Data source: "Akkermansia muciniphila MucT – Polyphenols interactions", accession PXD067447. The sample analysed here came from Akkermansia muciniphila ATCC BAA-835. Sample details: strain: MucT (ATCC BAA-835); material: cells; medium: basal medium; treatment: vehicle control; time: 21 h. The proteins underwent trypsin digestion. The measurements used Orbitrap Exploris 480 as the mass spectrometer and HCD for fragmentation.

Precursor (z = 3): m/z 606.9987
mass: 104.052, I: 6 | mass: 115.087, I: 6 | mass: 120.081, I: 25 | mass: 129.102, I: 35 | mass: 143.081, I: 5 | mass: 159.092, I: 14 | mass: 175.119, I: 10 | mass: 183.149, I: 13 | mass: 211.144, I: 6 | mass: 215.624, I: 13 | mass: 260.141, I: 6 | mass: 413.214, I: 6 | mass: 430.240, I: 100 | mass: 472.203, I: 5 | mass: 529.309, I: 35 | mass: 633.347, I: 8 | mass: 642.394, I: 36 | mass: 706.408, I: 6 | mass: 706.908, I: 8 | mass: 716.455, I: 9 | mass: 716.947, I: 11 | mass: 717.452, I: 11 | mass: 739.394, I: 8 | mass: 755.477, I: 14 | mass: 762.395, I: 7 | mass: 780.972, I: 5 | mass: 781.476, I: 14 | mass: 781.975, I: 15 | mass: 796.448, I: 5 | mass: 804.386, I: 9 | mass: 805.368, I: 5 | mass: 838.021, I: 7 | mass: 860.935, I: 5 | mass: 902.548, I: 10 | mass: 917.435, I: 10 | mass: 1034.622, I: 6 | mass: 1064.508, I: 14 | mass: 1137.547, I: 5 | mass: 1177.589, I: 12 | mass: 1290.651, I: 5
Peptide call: MKPGMWSVFLLVPTGR 90%
Mods: none | Chemical formula: C85H135N21O19S2 | Intensity explained: 60% | Protein match: Radical SAM domain protein (Amuc_0792, B2UQ91) | Location: 181-196 | Taxon: Akkermansia muciniphila | Measured neutral mass: 1817.974 Da | Order not shown by the fragments: M1-K2, P3-V8, P13-G15
Ions assigned: imm M = 104.052 | imm F = 120.081 | imm W = 159.092 | y1 = 175.119 | y4^2+ = 215.624 | b2 = 260.141 | y4-NH3 = 413.214 | y4 = 430.240 | int(PGMW) = 472.203 | y5 = 529.309 | y6 = 642.394 | y7 = 755.477 | y8 = 902.548 | b8 = 917.435 | b9 = 1064.508 | b10 = 1177.589